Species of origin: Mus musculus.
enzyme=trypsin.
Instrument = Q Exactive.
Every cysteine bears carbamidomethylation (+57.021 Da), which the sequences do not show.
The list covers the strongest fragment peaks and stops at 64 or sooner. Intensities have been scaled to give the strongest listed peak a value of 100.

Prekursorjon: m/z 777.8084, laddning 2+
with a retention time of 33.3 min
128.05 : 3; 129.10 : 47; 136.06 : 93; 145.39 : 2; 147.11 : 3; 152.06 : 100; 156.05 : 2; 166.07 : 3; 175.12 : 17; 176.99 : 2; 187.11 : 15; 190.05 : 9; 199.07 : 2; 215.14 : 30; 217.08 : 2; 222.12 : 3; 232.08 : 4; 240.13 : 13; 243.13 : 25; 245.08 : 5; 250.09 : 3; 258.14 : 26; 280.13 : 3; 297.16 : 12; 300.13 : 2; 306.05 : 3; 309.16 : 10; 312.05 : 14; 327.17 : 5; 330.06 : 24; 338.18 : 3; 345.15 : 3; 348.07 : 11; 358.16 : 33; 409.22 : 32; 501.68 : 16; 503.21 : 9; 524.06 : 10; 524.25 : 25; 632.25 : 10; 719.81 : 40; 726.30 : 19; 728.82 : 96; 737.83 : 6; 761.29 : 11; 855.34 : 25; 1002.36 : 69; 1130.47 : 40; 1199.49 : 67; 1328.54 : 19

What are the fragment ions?
175.12 -> y1; 338.18 -> y2; 409.22 -> y3; 524.25 -> y4; 726.30 -> y6; 855.34 -> y7; 1130.47 -> y9; 258.14 -> b2; 1199.49 -> y10-H3PO4; 1328.54 -> y11-H3PO4; 240.13 -> b2-H2O; 327.17 -> b3-H3PO4; 728.82 -> parent-H3PO4^2

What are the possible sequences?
{"KES(+79.97)FQESDDAYR": "99%"}